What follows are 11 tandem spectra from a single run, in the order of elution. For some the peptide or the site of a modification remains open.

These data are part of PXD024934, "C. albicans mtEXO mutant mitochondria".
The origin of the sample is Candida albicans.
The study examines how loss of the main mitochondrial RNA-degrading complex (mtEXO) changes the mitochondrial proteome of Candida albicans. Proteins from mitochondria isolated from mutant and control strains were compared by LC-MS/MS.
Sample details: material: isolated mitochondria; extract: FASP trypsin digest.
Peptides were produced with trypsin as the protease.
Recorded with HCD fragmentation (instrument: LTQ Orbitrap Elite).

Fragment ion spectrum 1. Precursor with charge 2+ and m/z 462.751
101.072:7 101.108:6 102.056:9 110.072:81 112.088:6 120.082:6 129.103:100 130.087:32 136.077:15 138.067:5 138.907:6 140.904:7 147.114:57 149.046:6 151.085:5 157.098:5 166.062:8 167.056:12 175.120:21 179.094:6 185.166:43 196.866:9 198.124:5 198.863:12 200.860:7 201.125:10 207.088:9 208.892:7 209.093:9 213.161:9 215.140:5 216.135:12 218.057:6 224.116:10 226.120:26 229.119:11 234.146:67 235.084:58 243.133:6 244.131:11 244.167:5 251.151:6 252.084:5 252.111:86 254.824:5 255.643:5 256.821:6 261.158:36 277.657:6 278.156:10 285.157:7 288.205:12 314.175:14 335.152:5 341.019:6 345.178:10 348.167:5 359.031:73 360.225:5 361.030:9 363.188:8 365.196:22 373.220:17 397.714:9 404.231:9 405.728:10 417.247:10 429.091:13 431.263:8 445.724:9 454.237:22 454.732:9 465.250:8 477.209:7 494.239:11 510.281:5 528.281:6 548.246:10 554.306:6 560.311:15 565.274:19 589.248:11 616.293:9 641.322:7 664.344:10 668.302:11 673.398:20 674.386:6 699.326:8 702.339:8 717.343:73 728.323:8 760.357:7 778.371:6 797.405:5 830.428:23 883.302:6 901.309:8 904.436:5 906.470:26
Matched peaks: y_1+ +K = 147.114 | y_2+ +N = 261.158 | y_3+ +V = 360.225 | y_4+ +A = 431.263 | y_4++ = 216.135 | y_5+ +E = 560.311 | y_6+ +I = 673.398 | y_7++ +H = 405.728 | b_2+ +NH = 252.111 | b_3+ +I = 365.196 | b_4+ +E = 494.239 | b_5+ +A = 565.274 | b_6+ +V = 664.344 | y_1-H2O+ = 129.103 | y_1-NH3+ = 130.087 | y_2-NH3+ = 244.131 | b_2-NH3+ = 235.084 | b_3-NH3+ = 348.167 | b_4-NH3+ = 477.209 | b_5-NH3+ = 548.246 | a_2+ = 224.116 | precursor-NH3++ = 454.237 | AVN internal = 285.157 | IEA internal = 314.175 | imm K = 101.108 | imm E = 102.056 | imm H = 110.072
Call: NHIEAVNK
Assignment confidence: 99%
Calculated mass: 923.4825 Da; Taxon: Candida albicans

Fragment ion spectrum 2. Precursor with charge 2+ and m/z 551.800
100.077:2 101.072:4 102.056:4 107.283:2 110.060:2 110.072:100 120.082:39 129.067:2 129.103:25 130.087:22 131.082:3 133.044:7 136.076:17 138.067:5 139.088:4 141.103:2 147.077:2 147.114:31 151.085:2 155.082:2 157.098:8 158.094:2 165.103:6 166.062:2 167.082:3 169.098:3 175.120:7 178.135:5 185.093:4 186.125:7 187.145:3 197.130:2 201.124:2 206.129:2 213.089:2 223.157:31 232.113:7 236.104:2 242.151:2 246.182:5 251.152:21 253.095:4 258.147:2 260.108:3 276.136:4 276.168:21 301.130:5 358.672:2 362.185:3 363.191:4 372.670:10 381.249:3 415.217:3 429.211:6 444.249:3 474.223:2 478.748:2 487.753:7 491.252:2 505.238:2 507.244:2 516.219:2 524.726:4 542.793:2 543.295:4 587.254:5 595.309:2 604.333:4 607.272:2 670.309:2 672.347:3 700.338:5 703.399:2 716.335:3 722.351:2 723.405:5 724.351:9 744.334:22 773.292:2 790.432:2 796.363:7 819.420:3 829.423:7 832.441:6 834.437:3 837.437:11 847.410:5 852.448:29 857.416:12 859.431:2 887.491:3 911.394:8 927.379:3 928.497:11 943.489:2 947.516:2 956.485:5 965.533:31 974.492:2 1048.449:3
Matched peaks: y_1+ +K = 147.114 | y_2+ +V = 246.182 | y_6+ = 723.405 | y_7+ +E = 852.448 | y_8+ +L = 965.533 | b_2+ +HL = 251.152 | b_6+ = 744.334 | b_6++ = 372.670 | b_7+ +I = 857.416 | b_7++ = 429.211 | b_8+ +V = 956.485 | b_8++ = 478.748 | y_1-H2O+ = 129.103 | y_1-NH3+ = 130.087 | y_7-H2O+ = 834.437 | y_8-H2O+ = 947.516 | b_3-H2O+ = 362.185 | a_2+ = 223.157 | a_6+ = 716.335 | a_7+ = 829.423 | a_8+ = 928.497 | precursor-H2O++ = 542.793 | imm E = 102.056 | imm H = 110.072
Call: HLENVEIVK + a sodium ion in place of a proton (+21.982 Da) (site open)
Assignment confidence: 90%
Taxon: Candida albicans

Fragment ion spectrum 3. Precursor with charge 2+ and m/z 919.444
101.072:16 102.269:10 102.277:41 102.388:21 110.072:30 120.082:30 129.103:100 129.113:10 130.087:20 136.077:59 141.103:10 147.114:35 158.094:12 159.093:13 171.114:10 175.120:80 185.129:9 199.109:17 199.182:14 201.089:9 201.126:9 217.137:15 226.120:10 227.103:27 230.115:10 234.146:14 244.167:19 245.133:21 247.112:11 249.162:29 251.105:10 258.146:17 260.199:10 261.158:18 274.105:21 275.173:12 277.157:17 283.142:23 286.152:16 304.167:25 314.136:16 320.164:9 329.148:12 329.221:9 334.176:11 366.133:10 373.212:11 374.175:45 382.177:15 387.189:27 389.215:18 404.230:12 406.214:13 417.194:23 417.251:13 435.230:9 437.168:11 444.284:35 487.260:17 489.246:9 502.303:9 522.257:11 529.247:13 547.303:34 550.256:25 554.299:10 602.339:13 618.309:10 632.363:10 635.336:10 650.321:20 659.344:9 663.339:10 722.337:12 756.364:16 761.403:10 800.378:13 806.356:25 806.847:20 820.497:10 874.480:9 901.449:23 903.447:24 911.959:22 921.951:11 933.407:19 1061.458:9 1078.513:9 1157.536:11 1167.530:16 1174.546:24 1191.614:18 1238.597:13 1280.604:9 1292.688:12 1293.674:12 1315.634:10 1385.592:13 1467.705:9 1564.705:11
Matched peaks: y_1+ +K = 147.114 | y_2+ +N = 261.158 | y_4+ +NN = 489.246 | y_8+ = 933.407 | y_9+ +Q = 1061.458 | y_10+ +I = 1174.546 | b_2+ +LY = 277.157 | b_5+ +SDA = 550.256 | b_6+ +I = 663.339 | y_1-H2O+ = 129.103 | y_1-NH3+ = 130.087 | y_10-NH3+ = 1157.536 | a_2+ = 249.162 | a_5+ = 522.257 | imm Q = 101.072 | imm Y = 136.077
Call: LYSDAIIQTDNNNNNK at M+1
Assignment confidence: 95%
Calculated mass: 1835.8650 Da; Taxon: Candida albicans

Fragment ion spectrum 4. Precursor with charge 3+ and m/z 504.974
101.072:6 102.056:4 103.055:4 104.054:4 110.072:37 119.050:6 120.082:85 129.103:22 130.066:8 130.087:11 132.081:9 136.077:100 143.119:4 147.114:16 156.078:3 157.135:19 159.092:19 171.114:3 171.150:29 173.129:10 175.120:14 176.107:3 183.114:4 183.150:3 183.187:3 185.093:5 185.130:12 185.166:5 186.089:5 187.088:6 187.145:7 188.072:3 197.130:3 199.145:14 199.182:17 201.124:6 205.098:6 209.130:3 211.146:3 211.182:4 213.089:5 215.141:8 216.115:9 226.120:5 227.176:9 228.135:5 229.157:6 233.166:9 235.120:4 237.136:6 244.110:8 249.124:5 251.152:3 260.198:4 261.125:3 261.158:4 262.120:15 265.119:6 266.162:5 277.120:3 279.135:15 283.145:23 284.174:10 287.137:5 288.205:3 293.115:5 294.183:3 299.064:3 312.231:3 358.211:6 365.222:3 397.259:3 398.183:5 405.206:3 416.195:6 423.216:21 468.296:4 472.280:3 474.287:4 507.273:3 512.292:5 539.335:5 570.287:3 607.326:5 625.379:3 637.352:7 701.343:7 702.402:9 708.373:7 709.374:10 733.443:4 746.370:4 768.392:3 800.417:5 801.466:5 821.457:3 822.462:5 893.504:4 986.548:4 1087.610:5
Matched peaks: y_1+ +K = 147.114 | y_2+ +H = 284.174 | y_3+ +L = 397.259 | y_4+ +A = 468.296 | y_5+ +A = 539.335 | y_6+ +Y = 702.402 | y_7+ +V = 801.466 | y_9+ +GQ = 986.548 | b_2+ +VV = 199.145 | b_3+ +L = 312.231 | y_1-H2O+ = 129.103 | y_1-NH3+ = 130.087 | y_2-H2O+ = 266.162 | a_2+ = 171.150 | TGQ internal = 287.137 | imm Q = 101.072 | imm H = 110.072 | imm Y = 136.077
Call: VVLLTGQVYAALHK at M+1
Assignment confidence: 99%
Calculated mass: 1510.8871 Da; Taxon: Candida albicans

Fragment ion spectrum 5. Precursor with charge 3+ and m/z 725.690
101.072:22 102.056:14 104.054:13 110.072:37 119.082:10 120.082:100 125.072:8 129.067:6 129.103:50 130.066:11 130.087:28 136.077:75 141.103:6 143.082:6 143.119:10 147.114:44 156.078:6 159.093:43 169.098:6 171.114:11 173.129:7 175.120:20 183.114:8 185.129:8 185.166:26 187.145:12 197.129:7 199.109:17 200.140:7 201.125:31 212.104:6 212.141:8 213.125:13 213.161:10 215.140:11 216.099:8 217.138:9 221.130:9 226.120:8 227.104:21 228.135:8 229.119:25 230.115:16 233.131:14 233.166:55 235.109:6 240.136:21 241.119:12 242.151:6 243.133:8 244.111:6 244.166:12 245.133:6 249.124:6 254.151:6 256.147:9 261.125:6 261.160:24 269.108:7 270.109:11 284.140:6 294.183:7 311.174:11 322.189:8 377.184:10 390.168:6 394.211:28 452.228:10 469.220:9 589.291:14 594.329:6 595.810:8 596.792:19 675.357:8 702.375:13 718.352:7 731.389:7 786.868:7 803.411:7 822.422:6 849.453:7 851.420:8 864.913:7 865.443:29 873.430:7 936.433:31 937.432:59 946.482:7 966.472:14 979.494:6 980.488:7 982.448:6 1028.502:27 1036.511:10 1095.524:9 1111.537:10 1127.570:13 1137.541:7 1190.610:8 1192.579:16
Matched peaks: y_1+ +R = 175.120 | y_3+ +NY = 452.228 | y_4+ +H = 589.291 | y_5+ +L = 702.375 | y_6+ +Y = 865.443 | y_7+ +Y = 1028.502 | y_8+ +V = 1127.570 | b_2+ +IF = 261.160 | a_2+ = 233.166 | FTQ internal = 377.184 | imm Q = 101.072 | imm E = 102.056 | imm H = 110.072 | imm F = 120.082 | imm Y = 136.077 | imm W = 159.093
Call: IFTQWNEQVYYLHNYR at M+1
Assignment confidence: 90%
Calculated mass: 2173.0381 Da; Taxon: Candida albicans

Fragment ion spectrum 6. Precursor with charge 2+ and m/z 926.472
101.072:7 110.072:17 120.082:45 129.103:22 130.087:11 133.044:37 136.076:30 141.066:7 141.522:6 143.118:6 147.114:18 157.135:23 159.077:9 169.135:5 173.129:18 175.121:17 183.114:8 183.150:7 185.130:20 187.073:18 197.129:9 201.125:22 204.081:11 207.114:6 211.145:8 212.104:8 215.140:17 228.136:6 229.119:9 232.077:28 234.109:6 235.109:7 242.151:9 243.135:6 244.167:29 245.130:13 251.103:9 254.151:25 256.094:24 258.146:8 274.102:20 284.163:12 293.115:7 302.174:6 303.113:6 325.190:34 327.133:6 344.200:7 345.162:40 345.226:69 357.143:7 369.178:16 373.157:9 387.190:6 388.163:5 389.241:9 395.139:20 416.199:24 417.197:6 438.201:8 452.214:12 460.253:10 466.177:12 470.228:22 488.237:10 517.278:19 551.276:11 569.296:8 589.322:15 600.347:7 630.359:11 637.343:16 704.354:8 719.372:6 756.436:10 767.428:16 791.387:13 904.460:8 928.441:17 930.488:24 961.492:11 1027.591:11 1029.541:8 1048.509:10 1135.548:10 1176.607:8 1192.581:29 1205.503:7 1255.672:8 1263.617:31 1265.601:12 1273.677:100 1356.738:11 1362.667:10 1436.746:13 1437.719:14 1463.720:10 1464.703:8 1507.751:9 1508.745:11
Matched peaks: y_1+ +R = 175.121 | y_3+ +GI = 345.226 | y_4+ +N[Deamidated] = 460.253 | y_5+ +G = 517.278 | y_6+ +I = 630.359 | y_7+ +H = 767.428 | y_8+ +Y = 930.488 | y_9+ +V = 1029.541 | y_10+ +F = 1176.607 | y_11+ +P = 1273.677 | y_11++ = 637.343 | y_12+ +Y = 1436.746 | y_13+ +A = 1507.751 | b_2+ +AI = 185.130 | b_3+ +C[Carbamidomethyl] = 345.162 | b_4+ +A = 416.199 | b_8-H2O+ = 904.460 | a_2+ = 157.135 | PFV internal = 344.200 | C[Carbamidomethyl]AY internal = 395.139 | imm H = 110.072 | imm F = 120.082 | imm C(cam) = 133.044 | imm Y = 136.076 | y_13+ M+1 = 1508.745
Call: AIC[Carbamidomethyl]AYPFVYHIGN[Deamidated]GIR
Assignment confidence: 99%
Calculated mass: 1850.9138 Da; Taxon: Candida albicans

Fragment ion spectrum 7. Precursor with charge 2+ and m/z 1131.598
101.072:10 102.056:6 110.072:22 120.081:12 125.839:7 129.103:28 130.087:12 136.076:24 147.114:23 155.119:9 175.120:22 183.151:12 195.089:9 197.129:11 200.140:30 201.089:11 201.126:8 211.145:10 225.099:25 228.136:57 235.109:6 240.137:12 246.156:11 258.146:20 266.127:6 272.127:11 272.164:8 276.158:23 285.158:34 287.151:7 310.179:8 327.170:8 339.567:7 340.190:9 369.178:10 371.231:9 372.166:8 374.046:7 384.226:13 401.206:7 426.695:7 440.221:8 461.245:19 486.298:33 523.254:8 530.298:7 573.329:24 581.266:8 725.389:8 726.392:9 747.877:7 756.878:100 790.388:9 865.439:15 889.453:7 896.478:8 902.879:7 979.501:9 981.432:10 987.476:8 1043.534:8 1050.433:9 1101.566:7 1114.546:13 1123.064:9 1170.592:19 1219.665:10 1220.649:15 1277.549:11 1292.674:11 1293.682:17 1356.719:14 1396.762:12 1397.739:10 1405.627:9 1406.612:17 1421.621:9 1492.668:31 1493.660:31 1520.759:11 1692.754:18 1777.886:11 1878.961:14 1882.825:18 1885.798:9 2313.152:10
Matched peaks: y_1+ +K = 147.114 | y_2+ +E = 276.158 | y_4+ +PI = 486.298 | y_5+ +S = 573.329 | y_7+ +YE = 865.439 | y_10+ +QLL = 1219.665 | y_11+ +H = 1356.719 | b_2+ +NL = 228.136 | b_3+ +G = 285.158 | b_4+ +V = 384.226 | b_11+ = 1170.592 | b_13+ +LL = 1396.762 | y_1-H2O+ = 129.103 | y_1-NH3+ = 130.087 | y_2-H2O+ = 258.146 | y_3-H2O+ = 371.231 | b_8-NH3+ = 725.389 | a_2+ = 200.140 | SLA internal = 272.164 | PIE internal = 340.190 | AYH internal = 372.166 | imm Q = 101.072 | imm E = 102.056 | imm H = 110.072 | imm Y = 136.076 | b_8-NH3+ M+1 = 726.392
Call: NLGVSSLAYHQLLYESPIEK at M+1
Assignment confidence: 98%
Calculated mass: 2260.1739 Da; Taxon: Candida albicans

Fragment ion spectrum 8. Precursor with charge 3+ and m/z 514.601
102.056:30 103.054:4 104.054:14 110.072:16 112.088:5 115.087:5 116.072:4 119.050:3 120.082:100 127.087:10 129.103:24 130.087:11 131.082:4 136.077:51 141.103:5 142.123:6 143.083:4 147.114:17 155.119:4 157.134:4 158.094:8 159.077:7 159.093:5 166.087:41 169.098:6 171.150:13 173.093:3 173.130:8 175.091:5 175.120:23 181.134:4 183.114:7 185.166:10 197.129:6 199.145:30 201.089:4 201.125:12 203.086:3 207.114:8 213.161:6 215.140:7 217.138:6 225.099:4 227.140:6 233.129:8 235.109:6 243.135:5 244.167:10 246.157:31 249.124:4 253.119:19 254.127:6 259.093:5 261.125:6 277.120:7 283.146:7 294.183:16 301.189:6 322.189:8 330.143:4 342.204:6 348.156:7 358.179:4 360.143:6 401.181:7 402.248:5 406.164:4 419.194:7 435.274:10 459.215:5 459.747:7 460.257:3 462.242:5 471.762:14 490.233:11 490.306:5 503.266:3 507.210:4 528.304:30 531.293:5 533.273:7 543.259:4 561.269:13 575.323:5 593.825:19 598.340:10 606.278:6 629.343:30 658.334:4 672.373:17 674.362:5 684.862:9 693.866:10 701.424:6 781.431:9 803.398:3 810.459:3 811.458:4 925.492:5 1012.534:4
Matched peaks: no ion series assigned
Call: not identified

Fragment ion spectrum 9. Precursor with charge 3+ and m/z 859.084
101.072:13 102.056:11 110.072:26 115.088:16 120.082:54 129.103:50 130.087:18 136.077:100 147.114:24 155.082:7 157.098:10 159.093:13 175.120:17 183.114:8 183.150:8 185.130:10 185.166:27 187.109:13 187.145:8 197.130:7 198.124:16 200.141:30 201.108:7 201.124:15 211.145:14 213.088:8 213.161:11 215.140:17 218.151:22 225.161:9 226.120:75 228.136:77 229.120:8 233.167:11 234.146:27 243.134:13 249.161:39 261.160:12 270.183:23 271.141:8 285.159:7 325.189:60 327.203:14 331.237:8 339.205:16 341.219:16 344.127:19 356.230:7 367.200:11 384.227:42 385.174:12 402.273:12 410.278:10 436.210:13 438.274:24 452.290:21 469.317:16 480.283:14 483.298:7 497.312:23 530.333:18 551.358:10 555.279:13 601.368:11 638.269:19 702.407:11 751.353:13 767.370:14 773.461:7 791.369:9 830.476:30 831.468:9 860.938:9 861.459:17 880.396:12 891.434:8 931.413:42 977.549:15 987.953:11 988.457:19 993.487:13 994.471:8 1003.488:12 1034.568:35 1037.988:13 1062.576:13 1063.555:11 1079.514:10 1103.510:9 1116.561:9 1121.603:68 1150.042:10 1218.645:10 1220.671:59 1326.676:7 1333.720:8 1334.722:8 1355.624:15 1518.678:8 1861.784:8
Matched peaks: y_1+ +K = 147.114 | y_2+ +S = 234.146 | y_4+ +SD = 436.210 | y_6+ +SD = 638.269 | y_7+ +I = 751.353 | y_8+ +E = 880.396 | y_9+ +I = 993.487 | y_17+ = 1861.784 | y_17++ = 931.413 | y_18++ +L = 987.953 | y_21++ +PQV = 1150.042 | b_9+ = 1079.514 | y_1-H2O+ = 129.103 | y_1-NH3+ = 130.087 | a_2+ = 249.161 | imm Q = 101.072 | imm E = 102.056 | imm Y = 136.077 | y_18++ M+1 = 988.457
Call: YLPQVLPMDYPGSVIEISDSDSK, carrying a sodium ion in place of a proton (+21.982 Da) at an undetermined site
Assignment confidence: 75%

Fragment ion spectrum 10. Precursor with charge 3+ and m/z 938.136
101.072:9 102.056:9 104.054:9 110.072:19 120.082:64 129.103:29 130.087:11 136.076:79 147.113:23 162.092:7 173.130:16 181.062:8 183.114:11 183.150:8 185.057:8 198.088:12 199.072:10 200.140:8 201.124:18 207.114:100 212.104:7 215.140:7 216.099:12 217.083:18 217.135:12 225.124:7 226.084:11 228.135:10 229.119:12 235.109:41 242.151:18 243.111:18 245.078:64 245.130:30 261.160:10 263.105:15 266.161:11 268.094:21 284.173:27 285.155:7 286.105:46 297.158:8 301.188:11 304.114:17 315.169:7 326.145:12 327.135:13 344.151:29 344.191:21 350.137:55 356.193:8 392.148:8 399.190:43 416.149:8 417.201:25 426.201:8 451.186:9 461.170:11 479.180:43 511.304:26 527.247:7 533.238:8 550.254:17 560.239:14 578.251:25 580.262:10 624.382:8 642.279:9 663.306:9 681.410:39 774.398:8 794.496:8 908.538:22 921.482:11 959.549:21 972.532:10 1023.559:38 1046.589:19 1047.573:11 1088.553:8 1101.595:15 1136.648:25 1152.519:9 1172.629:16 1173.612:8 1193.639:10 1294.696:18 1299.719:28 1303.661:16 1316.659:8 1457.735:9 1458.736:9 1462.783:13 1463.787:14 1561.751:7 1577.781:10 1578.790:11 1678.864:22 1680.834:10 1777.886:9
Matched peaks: y_1+ +K = 147.113 | y_2+ +H = 284.173 | y_4+ +NI = 511.304 | y_5+ +I = 624.382 | y_6+ +G = 681.410 | y_7+ +L = 794.496 | y_8+ +N = 908.538 | y_9+ +D = 1023.559 | y_10+ +I = 1136.648 | y_11+ +Y = 1299.719 | y_12+ +Y = 1462.783 | y_13+ +D = 1577.781 | y_14+ +T = 1678.864 | b_2+ +SF = 235.109 | b_3+ +D = 350.137 | b_4+ +E = 479.180 | b_5+ +V = 578.251 | y_1-H2O+ = 129.103 | y_1-NH3+ = 130.087 | y_2-H2O+ = 266.161 | b_4-H2O+ = 461.170 | b_5-H2O+ = 560.239 | a_2+ = 207.114 | a_4+ = 451.186 | a_5+ = 550.254 | TV-CO internal = 173.130 | TV-H2O internal = 183.114 | NT-H2O internal = 198.088 | TD-H2O internal = 199.072 | NL-CO internal = 200.140 | TV internal = 201.124 | NT internal = 216.099 | TD internal = 217.083 | NL internal = 228.135 | EV internal = 229.119 | IQ internal = 242.151 | QN internal = 243.111 | DE internal = 245.078 | FD internal = 263.105 | NTV-H2O internal = 297.158 | NTV internal = 315.169 | YY internal = 327.135 | IQN internal = 356.193 | FDE internal = 392.148 | TVTD internal = 417.201 | imm Q = 101.072 | imm E = 102.056 | imm H = 110.072 | imm F = 120.082 | imm Y = 136.076 | y_12+ M+1 = 1463.787 | y_13+ M+1 = 1578.790
Call: SFDEVIQNTVTDYYIDNLGINIHK at M+1
Assignment confidence: 80%
Other contenders: SFDEVIQN[Deamidated]TVTDYYIDNLGINIHK (15%)
The 1 Da shift has two readings: isotope or deamidation.
Taxon: Candida albicans

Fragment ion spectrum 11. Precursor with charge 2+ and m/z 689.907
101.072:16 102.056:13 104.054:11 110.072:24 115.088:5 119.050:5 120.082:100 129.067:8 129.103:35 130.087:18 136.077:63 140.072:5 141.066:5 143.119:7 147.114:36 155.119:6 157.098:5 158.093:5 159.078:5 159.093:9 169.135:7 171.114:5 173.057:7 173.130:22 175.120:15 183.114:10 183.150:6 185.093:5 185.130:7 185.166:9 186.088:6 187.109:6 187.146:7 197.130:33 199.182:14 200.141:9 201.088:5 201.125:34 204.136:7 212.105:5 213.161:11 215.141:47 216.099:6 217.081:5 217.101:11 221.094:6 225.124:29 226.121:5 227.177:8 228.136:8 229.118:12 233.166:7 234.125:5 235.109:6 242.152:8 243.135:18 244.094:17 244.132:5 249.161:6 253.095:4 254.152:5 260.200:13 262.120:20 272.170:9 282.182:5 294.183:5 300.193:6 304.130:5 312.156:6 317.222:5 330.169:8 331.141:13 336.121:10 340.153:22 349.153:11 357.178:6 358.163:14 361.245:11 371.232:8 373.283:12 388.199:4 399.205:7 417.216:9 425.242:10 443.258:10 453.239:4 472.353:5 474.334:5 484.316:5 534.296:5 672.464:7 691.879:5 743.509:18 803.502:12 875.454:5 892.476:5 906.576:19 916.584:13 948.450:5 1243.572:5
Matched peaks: y_1+ +K = 147.114 | y_2+ +L = 260.200 | y_3+ +T = 361.245 | y_4+ +I = 474.334 | y_7+ +SEI = 803.502 | y_8+ +L = 916.584 | b_2+ +FN = 262.120 | b_3+ +S = 349.153 | y_1-H2O+ = 129.103 | y_1-NH3+ = 130.087 | b_3-H2O+ = 331.141 | a_2+ = 234.125 | LSE-H2O internal = 312.156 | LSE internal = 330.169 | imm E = 102.056 | imm F = 120.082
Call: FNSILSEIITLK at M+1
Assignment confidence: 99%
Calculated mass: 1376.7915 Da; Taxon: Candida albicans